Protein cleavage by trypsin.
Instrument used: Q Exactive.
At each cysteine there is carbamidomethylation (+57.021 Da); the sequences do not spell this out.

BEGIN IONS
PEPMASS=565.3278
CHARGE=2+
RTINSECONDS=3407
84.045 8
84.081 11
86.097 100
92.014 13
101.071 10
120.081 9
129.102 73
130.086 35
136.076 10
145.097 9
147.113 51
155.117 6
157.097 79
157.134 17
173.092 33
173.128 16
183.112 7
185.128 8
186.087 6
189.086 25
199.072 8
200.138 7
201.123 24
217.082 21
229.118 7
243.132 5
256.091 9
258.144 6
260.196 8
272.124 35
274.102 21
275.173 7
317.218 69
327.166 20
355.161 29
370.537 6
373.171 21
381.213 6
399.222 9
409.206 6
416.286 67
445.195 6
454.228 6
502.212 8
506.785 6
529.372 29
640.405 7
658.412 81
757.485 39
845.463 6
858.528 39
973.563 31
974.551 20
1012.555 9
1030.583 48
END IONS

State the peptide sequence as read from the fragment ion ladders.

Precursor at m/z 565.3278 and 2+, hence neutral mass 1128.641 Da.

The y series goes from the C-terminus, and its starting value is water plus a proton (19.018):
y1 147.113: +128.095 = K
y2 260.196: +113.083 = L/I
y3 317.218: +57.022 = G
y4 416.286: +99.068 = V
y5 529.372: +113.086 = L/I
y6 658.412: +129.040 = E
y7 757.485: +99.073 = V
y8 858.528: +101.043 = T
y9 973.563: +115.035 = D
y10 1030.583: +57.020 = G
From the end of the y ladder to the whole peptide (MH+): 99.07 = V

The b series goes from the N-terminus, and its starting value is a proton (1.007):
b 157.097: +156.090 = possibly R, or G + V (order not shown)
b 272.124: +115.027 = D
b 373.171: +101.047 = T

Peptide: VGDTVEIVGLK | calculated mass: 1128.639 Da. Caveat: nothing in these steps tells L from I.

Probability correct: 99%
Interpreted peaks: imm(L/I) 86.097, y6 658.412, b2 157.097, a2 129.102, y3 317.218, y4 416.286, y1 147.113, y10 1030.583, y7 757.485, y8 858.528, y1-NH3 130.086, b3 272.124, y9 973.563, b4-H2O 355.161, y5 529.372, internal DT-CO 189.086, internal TV 201.123, internal DT 217.082, b4 373.171, internal GDT 274.102, internal TV-CO 173.128, imm(K-NH3) 84.081, internal GDT-H2O 256.091, internal EIVG 399.222, imm(E-H2O) 84.045, internal DT-H2O 199.072, y2 260.196, internal VE 229.118, y6-H2O 640.405, internal TV-H2O 183.112, internal DTVE 445.195, b5-H2O 454.228, y10-H2O^2+ 506.785, internal EI 243.132